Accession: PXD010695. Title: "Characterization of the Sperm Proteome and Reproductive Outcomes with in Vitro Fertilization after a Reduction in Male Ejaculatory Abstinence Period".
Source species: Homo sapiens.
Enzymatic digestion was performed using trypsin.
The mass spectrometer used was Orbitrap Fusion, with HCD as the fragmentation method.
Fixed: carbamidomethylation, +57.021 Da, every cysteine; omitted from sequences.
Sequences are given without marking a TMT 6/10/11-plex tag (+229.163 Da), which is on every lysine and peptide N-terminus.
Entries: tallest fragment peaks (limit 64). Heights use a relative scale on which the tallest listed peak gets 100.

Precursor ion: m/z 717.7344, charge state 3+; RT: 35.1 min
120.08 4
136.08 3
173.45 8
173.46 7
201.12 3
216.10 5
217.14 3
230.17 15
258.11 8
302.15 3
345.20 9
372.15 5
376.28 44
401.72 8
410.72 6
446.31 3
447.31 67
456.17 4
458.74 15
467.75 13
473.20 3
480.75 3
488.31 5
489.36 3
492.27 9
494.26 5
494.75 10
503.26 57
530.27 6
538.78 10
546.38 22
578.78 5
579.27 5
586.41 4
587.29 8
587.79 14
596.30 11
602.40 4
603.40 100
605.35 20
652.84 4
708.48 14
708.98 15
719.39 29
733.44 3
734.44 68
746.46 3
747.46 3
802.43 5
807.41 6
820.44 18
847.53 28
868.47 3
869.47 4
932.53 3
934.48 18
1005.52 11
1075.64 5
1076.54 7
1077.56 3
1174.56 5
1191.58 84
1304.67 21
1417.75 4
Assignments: 376.28 -> y1, 447.31 -> y2, 546.38 -> y3, 603.40 -> y4, 734.44 -> y5, 847.53 -> y6, 1075.64 -> y8, 345.20 -> b1, 492.27 -> b2, 605.35 -> b3, 719.39 -> b4, 820.44 -> b5, 934.48 -> b6, 1005.52 -> b7, 1191.58 -> b9, 1304.67 -> b10, 1417.75 -> b11, 802.43 -> b5-H2O, 1174.56 -> b9-NH3, 216.10 -> int NT, 258.11 -> int AAD, 302.15 -> int IMG, 372.15 -> int NAAD, 120.08 -> imm F, 230.17 -> tag ion
Best hit: N(+0.98)FINTNAADIIMGVAK, 0.99
Modifications: deamidation on N1
Calculated monoisotopic mass: 2150.1811 Da
Matched intensity: 67%
Backbone bonds with an ion: 15 of 15
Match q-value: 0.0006
Protein match: Enkurin (ENKUR, Q8TC29)
Protein's organism: Homo sapiens